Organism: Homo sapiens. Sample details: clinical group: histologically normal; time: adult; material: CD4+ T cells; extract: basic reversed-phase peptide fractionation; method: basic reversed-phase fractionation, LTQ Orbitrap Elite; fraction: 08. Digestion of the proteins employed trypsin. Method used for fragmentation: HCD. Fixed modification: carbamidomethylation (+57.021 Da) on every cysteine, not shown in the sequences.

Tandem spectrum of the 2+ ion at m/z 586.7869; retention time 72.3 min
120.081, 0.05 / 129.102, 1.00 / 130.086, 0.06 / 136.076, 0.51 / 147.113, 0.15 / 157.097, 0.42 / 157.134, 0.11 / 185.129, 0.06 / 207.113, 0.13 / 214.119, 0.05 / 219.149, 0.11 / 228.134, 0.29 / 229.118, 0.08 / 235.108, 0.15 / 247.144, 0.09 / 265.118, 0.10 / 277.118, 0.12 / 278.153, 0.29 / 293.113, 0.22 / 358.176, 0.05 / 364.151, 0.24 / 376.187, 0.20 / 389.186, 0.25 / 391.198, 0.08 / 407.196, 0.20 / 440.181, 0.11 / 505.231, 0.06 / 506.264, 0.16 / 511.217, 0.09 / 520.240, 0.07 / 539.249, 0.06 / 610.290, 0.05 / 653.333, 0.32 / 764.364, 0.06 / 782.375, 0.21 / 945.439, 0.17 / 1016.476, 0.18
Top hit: (+43.01)-IAYEFVEMK (99%)
PTMs: carbamylation on the N-terminus; Calculated mass: 1171.5583 Da; Error: +0.8 ppm; Explained intensity: 96%
Matched peaks:
120.081, 0.05 Imm-F / 129.102, 1.00 a1 / 130.086, 0.06 y1-NH3 / 136.076, 0.51 Imm-Y / 147.113, 0.15 y1 / 157.097, 0.42 b1 / 157.134, 0.11 n/a / 185.129, 0.06 n/a / 207.113, 0.13 internal AY-CO / 214.119, 0.05 n/a / 219.149, 0.11 internal FV-CO / 228.134, 0.29 b2 / 229.118, 0.08 internal VE / 235.108, 0.15 internal AY / 247.144, 0.09 internal FV / 265.118, 0.10 internal YE-CO / 277.118, 0.12 internal EF / 278.153, 0.29 y2 / 293.113, 0.22 internal YE / 358.176, 0.05 internal EFV-H2O / 364.151, 0.24 internal AYE / 376.187, 0.20 internal EFV / 389.186, 0.25 y3-H2O / 391.198, 0.08 b3 / 407.196, 0.20 y3 / 440.181, 0.11 internal YEF / 505.231, 0.06 internal EFVE / 506.264, 0.16 y4 / 511.217, 0.09 internal AYEF / 520.240, 0.07 b4 / 539.249, 0.06 internal YEFV / 610.290, 0.05 n/a / 653.333, 0.32 y5 / 764.364, 0.06 y6-H2O / 782.375, 0.21 y6 / 945.439, 0.17 y7 / 1016.476, 0.18 y8